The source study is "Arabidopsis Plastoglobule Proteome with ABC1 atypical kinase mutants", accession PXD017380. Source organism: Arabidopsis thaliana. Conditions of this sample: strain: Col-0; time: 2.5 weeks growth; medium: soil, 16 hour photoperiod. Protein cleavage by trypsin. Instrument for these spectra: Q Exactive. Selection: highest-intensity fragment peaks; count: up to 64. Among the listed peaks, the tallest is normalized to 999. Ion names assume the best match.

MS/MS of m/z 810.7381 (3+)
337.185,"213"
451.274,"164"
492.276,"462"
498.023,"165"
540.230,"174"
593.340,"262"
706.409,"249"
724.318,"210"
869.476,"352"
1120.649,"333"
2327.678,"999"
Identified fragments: b4-18 = 337.185, y4 = 492.276, y5 = 593.340, y6 = 706.409, y7 = 869.476
Suggested sequence: GPVTIPVGEMSESNYYLTPTFK
Assignment confidence: 0.60
Observed mass: 2429.192 Da